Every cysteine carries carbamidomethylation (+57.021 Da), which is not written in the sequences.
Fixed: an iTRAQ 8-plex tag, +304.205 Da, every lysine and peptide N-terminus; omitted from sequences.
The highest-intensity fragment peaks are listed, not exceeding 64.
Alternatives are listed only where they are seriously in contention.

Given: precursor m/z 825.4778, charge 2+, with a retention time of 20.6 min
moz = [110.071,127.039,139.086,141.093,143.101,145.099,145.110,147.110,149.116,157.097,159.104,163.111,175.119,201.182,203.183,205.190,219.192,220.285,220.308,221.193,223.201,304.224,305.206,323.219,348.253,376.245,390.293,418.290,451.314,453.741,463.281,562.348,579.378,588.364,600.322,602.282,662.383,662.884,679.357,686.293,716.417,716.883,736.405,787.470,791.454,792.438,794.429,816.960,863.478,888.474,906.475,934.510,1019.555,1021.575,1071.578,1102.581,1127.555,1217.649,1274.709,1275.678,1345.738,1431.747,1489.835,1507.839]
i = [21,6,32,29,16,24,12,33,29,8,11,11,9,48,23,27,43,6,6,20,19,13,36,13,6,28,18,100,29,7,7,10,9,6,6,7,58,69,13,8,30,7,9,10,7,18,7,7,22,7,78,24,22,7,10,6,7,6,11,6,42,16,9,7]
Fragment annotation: [(110.071, "imm. H"), (348.253, "a1"), (376.245, "b1"), (451.314, "y1"), (463.281, "b2"), (562.348, "y2-NH3"), (579.378, "y2"), (600.322, "b9²⁺"), (679.357, "b4"), (787.470, "y4"), (792.438, "b5"), (816.960, "precursor-NH3²⁺"), (863.478, "b6"), (934.510, "b7"), (1071.578, "b8"), (1274.709, "y9")]
Sequence: ASSELAAHQK, 99%
Modifications: only the fixed ones | Molecular formula: C57[13C]14H120N20[15N]2O22 | Backbone bonds with an ion: 8 of 9 | Measured neutral mass: 1648.941 Da

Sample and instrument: Sample: Penaeus vannamei. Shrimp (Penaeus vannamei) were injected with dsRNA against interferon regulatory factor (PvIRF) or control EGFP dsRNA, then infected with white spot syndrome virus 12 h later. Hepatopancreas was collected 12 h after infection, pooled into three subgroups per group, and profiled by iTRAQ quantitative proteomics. Recorded for this sample: material: hepatopancreas; treatment: white spot syndrome virus infection; time: 12 h post infection. Digestion protease: trypsin. Recorded on Q Exactive HF.